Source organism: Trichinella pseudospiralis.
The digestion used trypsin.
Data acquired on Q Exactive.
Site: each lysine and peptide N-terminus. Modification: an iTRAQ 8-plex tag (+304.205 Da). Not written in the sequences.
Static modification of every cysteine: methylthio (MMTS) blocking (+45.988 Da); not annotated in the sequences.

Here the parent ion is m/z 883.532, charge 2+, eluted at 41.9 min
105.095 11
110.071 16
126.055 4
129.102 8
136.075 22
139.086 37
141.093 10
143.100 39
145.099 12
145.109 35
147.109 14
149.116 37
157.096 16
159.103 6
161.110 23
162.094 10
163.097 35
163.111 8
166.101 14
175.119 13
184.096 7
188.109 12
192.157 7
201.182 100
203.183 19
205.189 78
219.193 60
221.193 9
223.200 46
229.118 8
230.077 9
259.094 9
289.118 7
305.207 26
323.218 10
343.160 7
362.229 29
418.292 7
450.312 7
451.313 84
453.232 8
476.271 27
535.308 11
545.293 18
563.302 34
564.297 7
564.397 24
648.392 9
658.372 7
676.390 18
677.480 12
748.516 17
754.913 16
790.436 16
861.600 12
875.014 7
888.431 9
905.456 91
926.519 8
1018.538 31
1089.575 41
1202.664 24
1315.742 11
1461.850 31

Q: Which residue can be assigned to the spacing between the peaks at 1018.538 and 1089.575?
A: The spacing of 71.037 matches alanine (A), whose residue mass is 71.037.

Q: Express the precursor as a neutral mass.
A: Neutral mass: 1765.049 Da; formula: (m/z − 1.00728) × 2.

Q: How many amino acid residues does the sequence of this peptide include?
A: 11 amino acid residues.

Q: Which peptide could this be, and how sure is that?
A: ALDEGDIAILK 98%

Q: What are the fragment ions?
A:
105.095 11 ?
110.071 16 ?
126.055 4 ?
129.102 8 ?
136.075 22 ?
139.086 37 ?
141.093 10 ?
143.100 39 ?
145.099 12 ?
145.109 35 ?
147.109 14 ?
149.116 37 ?
157.096 16 ?
159.103 6 ?
161.110 23 ?
162.094 10 ?
163.097 35 ?
163.111 8 ?
166.101 14 ?
175.119 13 ?
184.096 7 ?
188.109 12 ?
192.157 7 ?
201.182 100 ?
203.183 19 ?
205.189 78 ?
219.193 60 ?
221.193 9 ?
223.200 46 ?
229.118 8 ?
230.077 9 ?
259.094 9 ?
289.118 7 ?
305.207 26 ?
323.218 10 ?
343.160 7 ?
362.229 29 ?
418.292 7 ?
450.312 7 ?
451.313 84 y1
453.232 8 ?
476.271 27 ?
535.308 11 ?
545.293 18 ?
563.302 34 ?
564.297 7 ?
564.397 24 y2
648.392 9 ?
658.372 7 ?
676.390 18 ?
677.480 12 y3
748.516 17 y4
754.913 16 ?
790.436 16 b5
861.600 12 y5
875.014 7 p-NH3^2+
888.431 9 ?
905.456 91 b6
926.519 8 ?
1018.538 31 b7
1089.575 41 b8
1202.664 24 b9
1315.742 11 b10
1461.850 31 ?

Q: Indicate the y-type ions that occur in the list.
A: y1, y2, y3, y4 and y5.

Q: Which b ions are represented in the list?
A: b5, b6, b7, b8, b9 and b10.

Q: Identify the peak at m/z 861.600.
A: The ion y5 gives the peak at m/z 861.600; it corresponds to the last 5 residues (IAILK), charge 1+.

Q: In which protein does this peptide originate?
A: 26S protease regulatory subunit 7 (Psmc2, A0A0V1FX76), residues 23 to 33.